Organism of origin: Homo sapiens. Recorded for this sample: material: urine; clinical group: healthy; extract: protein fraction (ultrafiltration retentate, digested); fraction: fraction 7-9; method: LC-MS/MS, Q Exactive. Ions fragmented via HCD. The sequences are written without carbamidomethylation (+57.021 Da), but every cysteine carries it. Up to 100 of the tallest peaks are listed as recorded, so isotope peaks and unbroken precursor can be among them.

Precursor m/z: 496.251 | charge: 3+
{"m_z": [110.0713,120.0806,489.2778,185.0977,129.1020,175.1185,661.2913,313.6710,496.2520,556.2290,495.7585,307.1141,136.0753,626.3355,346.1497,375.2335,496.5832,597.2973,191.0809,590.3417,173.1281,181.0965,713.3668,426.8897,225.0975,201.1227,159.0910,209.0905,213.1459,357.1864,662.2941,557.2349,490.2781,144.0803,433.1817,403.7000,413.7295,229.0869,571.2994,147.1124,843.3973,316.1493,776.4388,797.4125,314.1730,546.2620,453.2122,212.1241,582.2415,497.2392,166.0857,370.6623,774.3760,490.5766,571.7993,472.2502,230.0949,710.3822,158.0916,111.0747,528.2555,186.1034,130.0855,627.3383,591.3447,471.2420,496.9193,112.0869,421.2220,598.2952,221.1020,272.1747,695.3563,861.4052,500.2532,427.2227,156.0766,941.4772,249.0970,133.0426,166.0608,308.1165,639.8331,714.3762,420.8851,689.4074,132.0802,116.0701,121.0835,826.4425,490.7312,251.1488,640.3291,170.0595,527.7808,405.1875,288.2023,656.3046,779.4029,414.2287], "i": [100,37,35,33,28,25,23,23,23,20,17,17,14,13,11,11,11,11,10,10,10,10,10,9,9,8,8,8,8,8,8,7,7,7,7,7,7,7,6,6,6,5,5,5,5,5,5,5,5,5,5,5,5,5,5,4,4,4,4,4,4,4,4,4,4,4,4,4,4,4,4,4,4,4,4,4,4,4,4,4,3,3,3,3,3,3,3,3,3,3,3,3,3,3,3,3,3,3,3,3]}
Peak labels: 110.0713 is Imm-H; 489.2778 is y4; 175.1185 is y1; 661.2913 is b6; 313.6710 is y5^2; 496.2520 is parent^3; 626.3355 is y5; 346.1497 is b3; 375.2335 is y3; 496.5832 is parent^3 iso1; 191.0809 is b2-H2O; 173.1281 is int. SL-CO; 181.0965 is a2; 713.3668 is y6; 426.8897 is y11^3; 225.0975 is int. HS; 201.1227 is int. SL; 209.0905 is b2; 357.1864 is y6^2; 662.2941 is b6 iso1; 490.2781 is y4 iso1; 433.1817 is b4; 413.7295 is y7^2; 571.2994 is y10^2; 843.3973 is b8-H2O; 316.1493 is int. SLD; 314.1730 is y5^2 iso1; 546.2620 is b5; 774.3760 is b7; 490.5766 is parent-NH3^3; 571.7993 is y10^2 iso1; 472.2502 is y4-NH3; 158.0916 is y1-NH3; 111.0747 is Imm-H iso1; 528.2555 is b5-H2O; 627.3383 is y5 iso1; 471.2420 is y8^2; 496.9193 is parent^3 iso2; 112.0869 is Imm-R-NH3; 695.3563 is y6-H2O; 861.4052 is b8; 427.2227 is y11^3 iso1; 941.4772 is y8; 639.8331 is y11^2; 714.3762 is y6 iso1; 826.4425 is y7; 490.7312 is b9-H2O^2; 640.3291 is y11^2 iso1; 527.7808 is y9^2; 405.1875 is a4; 288.2023 is y2; 414.2287 is y7^2 iso1
Likeliest peptide: [-17.0265]-QPHSLDLSHNSLR
Assignment confidence: high, 99%
Molecular formula: C63H99N21O21
Theoretical neutral mass: 1485.7324 Da
Source protein: Monocyte differentiation antigen CD14 (CD14, P08571)
Position in protein: 250-262
Taxon: Homo sapiens
Residues the ladder does not order: Q1-P2